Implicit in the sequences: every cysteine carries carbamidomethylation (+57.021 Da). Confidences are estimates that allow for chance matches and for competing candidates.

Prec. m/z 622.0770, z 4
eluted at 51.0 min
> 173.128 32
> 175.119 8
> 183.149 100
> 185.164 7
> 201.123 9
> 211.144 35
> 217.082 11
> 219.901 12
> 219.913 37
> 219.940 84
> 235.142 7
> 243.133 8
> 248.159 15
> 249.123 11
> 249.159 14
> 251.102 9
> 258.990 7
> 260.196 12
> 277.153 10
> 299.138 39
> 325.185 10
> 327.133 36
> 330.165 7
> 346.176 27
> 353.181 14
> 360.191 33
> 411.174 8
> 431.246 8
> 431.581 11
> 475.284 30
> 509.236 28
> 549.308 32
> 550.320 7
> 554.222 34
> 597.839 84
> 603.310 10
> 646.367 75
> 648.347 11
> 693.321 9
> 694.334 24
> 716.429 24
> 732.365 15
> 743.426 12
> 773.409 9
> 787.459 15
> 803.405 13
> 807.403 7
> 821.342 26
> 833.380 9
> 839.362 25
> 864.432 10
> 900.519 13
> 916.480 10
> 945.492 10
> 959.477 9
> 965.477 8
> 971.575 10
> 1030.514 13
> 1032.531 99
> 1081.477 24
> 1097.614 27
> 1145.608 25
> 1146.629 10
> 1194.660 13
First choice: EDHATPSTIELPPPEKPEGVITK (90%)
Modified residues: none; Formula: C110H177N27O38; Precursor error: +1.7 ppm; Share of listed intensity explained: 29%; Backbone bonds with an ion: 9 of 22; Protein match: GEO12235p1 (Mia40, Q9VAA6); Protein positions: 20-42; Taxon: Drosophila melanogaster
Ions assigned: y2 (248.159); y6 (646.367); y7 (743.426); y10 (1097.614); y10²⁺ (549.308); y11 (1194.660); y11²⁺ (597.839); y12³⁺ (431.246); b5 (554.222); b8 (839.362); b10 (1081.477); b8-H2O (821.342); b8-H2O²⁺ (411.174); a2 (217.082); y12³⁺ isotope (431.581)

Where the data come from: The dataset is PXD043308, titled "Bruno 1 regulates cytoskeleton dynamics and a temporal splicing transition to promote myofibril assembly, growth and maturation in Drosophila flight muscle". Species of origin: Drosophila melanogaster. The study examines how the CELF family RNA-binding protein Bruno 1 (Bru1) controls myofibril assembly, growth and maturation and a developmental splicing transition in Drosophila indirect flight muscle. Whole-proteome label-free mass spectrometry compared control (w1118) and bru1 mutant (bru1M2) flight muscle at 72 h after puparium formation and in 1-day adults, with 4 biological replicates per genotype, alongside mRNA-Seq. Sample details: material: flight muscle. The peptides come from proteins digested with trypsin. Recorded with HCD fragmentation (instrument: Q Exactive HF).